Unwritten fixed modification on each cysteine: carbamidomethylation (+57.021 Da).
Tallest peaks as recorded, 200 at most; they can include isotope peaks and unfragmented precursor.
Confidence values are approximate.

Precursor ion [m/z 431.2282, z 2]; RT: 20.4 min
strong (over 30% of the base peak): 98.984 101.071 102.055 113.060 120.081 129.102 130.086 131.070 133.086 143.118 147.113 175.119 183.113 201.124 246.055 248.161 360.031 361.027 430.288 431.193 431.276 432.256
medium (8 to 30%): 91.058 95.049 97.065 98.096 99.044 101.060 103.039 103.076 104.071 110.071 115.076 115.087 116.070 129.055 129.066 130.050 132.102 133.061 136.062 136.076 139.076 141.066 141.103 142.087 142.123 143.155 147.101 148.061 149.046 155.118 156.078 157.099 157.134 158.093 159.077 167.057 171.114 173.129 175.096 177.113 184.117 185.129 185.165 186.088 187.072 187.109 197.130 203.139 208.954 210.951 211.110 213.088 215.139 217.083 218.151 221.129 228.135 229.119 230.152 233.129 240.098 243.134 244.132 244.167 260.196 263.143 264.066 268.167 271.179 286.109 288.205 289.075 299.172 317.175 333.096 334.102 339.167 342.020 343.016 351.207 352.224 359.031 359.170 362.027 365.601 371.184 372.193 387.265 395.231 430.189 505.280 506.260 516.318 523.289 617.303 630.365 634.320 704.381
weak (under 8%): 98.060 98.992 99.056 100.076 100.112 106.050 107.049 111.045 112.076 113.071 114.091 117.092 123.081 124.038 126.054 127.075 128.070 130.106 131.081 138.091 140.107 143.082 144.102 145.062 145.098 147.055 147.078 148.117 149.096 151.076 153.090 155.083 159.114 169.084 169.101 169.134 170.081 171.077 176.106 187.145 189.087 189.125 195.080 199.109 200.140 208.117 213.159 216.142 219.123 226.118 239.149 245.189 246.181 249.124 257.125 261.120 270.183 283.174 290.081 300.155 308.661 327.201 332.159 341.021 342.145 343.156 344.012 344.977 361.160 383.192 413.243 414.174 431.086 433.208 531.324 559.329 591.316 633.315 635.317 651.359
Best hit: [-17.0265]-QVQQFTK 0.99
PTMs: cyclisation to pyroglutamate on the N-terminus; Chemical formula: C39H60N10O12; Calculated monoisotopic mass: 860.4392 Da; Mass error: +3.0 ppm; Backbone bonds with an ion: 5 of 6; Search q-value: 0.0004; Neutral mass: 860.442 Da
Peak assignments:
y1	147.113
y2	248.161
y3	395.231
y4	523.289
b2	211.110
b3	339.167
y1-H2O	129.102
y1-NH3	130.086
y2-H2O	230.152
y4-H2O	505.280
y4-NH3	506.260
y5-NH3	634.320
y5-H2O(2+)	317.175
a2	183.113
immonium Q	101.071
immonium F	120.081
y1-H2O+i	130.106
y1+i	148.117
a2+i	184.117
y5-NH3+i	635.317

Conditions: The proteins underwent trypsin digestion. For these measurements the instrument was Orbitrap Exploris 240 and fragmentation was done by HCD.